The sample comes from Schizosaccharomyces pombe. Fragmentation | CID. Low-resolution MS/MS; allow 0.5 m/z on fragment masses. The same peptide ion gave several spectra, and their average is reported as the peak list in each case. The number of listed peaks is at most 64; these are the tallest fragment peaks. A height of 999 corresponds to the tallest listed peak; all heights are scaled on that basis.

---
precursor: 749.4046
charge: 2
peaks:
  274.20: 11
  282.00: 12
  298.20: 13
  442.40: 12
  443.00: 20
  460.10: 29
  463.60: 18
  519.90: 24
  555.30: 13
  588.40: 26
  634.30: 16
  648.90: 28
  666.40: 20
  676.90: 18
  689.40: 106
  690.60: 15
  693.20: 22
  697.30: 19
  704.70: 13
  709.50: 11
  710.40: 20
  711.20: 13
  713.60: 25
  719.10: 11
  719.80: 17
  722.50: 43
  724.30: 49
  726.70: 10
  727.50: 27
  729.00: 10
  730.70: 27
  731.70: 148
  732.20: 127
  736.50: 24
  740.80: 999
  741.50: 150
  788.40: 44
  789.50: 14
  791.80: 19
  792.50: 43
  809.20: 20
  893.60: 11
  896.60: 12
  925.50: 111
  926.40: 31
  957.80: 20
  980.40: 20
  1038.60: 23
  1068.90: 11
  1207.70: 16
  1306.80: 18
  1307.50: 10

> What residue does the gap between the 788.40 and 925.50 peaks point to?
Gap of 137.10 observed, consistent with residue mass 137.06 for histidine (H).

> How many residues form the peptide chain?
Length: 13 residues.

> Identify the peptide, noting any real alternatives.
QTTEIHVTSQVVR
ID confidence: 99%
Other candidates: n/a

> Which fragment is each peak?
588.40 = y5, 689.40 = y6 +T, 788.40 = y7 +V, 925.50 = y8 +H, 1038.60 = y9 +I, 519.90 = y9++, 460.10 = b4, 710.40 = b6 +IH, 443.00 = b4-NH3, 693.20 = b6-NH3, 792.50 = b7-NH3, 980.40 = b9-NH3, 740.80 = parent-H2O++, 690.60 = y6 13C, 789.50 = y7 13C, 926.40 = y8 13C

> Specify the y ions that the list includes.
y5, y6, y7, y8 and y9.

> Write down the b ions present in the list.
b4 and b6.

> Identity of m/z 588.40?
m/z 588.40 corresponds to y5, i.e. the last 5 residues (SQVVR), charge 1+.